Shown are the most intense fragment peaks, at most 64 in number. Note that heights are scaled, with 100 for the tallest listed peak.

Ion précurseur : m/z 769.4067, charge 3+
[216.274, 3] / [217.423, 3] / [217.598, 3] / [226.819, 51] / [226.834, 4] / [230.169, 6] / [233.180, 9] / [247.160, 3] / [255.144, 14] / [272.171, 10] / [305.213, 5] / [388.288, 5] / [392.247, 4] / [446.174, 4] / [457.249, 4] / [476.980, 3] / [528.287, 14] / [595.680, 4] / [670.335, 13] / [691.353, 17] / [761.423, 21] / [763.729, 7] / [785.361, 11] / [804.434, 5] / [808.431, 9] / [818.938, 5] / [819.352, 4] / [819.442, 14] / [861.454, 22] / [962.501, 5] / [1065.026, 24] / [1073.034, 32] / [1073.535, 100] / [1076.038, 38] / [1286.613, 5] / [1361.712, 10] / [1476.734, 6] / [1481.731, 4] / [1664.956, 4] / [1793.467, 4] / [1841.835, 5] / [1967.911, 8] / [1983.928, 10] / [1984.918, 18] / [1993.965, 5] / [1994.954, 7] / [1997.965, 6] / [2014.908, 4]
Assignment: [TMTpro]-SYDDNNK[TMTpro]GIYAGQPR (confidence 0.99)
Formula: C88[13C]14H158N24[15N]4O32; Explained intensity: 28%; Bonds covered: 9 of 14; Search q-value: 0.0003; Measured neutral mass: 2305.198 Da; Order not fixed by the main ion series: Y2-D3, N5-K7, G12-Q13, P14-R15
Assigned peaks: 272.171: y2 | 457.249: y4 | 528.287: y5 | 691.353: y6 | 804.434: y7 | 861.454: y8 | 761.423: y11++ | 818.938: y12++ | 392.247: b1 | 670.335: b3 | 785.361: b4 | 808.431: b9++ | 255.144: y2-NH3 | 763.729: parent-NH3+++ | 305.213: intact tag

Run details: Protease used: trypsin. Recorded on Orbitrap Fusion Lumos.